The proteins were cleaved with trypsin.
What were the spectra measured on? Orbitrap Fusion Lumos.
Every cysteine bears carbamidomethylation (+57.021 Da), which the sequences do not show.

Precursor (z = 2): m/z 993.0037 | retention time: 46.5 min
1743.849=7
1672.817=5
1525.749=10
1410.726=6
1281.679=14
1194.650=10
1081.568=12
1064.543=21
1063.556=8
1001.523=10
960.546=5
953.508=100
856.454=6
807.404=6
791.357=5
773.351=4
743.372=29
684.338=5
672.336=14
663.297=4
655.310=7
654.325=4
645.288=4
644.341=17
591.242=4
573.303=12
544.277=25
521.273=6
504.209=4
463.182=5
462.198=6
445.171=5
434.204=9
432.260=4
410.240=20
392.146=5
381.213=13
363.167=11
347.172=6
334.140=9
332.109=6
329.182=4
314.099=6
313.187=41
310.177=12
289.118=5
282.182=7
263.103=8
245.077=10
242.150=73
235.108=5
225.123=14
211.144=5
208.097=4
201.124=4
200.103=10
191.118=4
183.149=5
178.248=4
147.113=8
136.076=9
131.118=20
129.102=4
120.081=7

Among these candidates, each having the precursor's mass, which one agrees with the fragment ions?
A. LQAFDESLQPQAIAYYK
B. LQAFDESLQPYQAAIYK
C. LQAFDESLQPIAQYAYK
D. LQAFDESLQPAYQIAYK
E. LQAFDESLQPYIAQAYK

Result: C, LQAFDESLQPIAQYAYK. Matching b and y ions: 15 for A, 14 for B, 18 for C, 15 for D and 15 for E.

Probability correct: 0.99
Interpreted peaks: {"120.081": "immonium F", "129.102": "y1-H2O", "136.076": "immonium Y", "147.113": "y1", "183.149": "internal PI-CO", "200.103": "internal QA", "201.124": "internal SL", "211.144": "internal PI", "225.123": "b2-NH3", "235.108": "internal YA", "242.150": "b2", "245.077": "internal DE", "263.103": "internal FD", "282.182": "internal PIA", "310.177": "y2", "313.187": "b3", "314.099": "internal DES-H2O", "329.182": "internal SLQ", "332.109": "internal DES", "334.140": "internal AFD", "347.172": "internal QAF", "363.167": "internal AQY", "381.213": "y3", "392.146": "internal FDE", "410.240": "internal QPIA", "434.204": "internal AQYA", "462.198": "internal QAFD", "463.182": "internal AFDE", "544.277": "y4", "573.303": "internal PIAQY", "644.341": "internal PIAQYA", "655.310": "y5-NH3", "672.336": "y5", "743.372": "y6", "773.351": "b7-H2O", "791.357": "b7", "856.454": "y7", "953.508": "y8", "1064.543": "y9-NH3", "1081.568": "y9", "1194.650": "y10", "1281.679": "y11", "1410.726": "y12", "1525.749": "y13", "1672.817": "y14", "1743.849": "y15"}